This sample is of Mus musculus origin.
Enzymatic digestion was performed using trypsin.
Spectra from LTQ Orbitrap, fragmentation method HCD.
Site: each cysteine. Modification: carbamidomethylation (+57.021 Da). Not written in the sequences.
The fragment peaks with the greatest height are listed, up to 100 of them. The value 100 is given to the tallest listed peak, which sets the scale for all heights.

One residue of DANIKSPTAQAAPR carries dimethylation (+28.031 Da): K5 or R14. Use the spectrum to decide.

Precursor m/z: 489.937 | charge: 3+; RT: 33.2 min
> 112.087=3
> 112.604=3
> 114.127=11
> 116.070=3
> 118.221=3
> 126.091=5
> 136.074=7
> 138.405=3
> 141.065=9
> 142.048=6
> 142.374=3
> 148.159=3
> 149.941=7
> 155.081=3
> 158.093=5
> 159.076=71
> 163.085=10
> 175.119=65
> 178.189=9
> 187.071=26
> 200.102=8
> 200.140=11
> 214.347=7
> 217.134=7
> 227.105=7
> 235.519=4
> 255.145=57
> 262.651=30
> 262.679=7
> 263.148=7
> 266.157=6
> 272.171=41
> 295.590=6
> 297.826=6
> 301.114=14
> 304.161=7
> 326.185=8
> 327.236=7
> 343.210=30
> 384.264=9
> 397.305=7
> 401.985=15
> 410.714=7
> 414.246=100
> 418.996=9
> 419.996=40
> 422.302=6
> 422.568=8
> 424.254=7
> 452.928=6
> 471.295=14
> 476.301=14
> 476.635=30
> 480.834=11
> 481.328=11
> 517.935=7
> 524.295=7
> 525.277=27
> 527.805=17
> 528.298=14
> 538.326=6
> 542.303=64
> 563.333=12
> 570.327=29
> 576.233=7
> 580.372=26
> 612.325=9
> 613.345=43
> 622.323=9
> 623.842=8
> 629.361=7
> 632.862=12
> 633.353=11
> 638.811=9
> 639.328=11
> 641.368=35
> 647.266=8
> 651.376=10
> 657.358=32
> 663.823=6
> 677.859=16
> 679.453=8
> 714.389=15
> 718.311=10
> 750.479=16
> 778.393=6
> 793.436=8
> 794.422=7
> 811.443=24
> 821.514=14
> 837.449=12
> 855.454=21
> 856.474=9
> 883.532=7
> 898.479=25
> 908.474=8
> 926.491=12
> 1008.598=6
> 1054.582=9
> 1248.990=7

Assigned site K5: DANIK(me2)SPTAQAAPR. Compatible with y1 at 175.119, y4 at 414.246 and y6 at 613.345: K5. Not compatible: R14.

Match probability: 90%
Ions assigned:
immonium R-NH3	112.087
y1-NH3	158.093
a2	159.076
y1	175.119
b2	187.071
internal AQ	200.102
y2-NH3	255.145
y5-NH3 2+	263.148
y2	272.171
b3	301.114
y3-NH3	326.185
y3	343.210
internal NIK(me2)	384.264
y4	414.246
internal NIK(me2)S	471.295
y5-NH3	525.277
y10 2+	527.805
y5	542.303
b5	570.327
y6	613.345
a6	629.361
y12-NH3 2+	632.862
y12 2+	641.368
b6	657.358
y7	714.389
y8-H2O	793.436
y8-NH3	794.422
y8	811.443
b8-H2O	837.449
b8	855.454
y9	898.479
b9-H2O	908.474
b9	926.491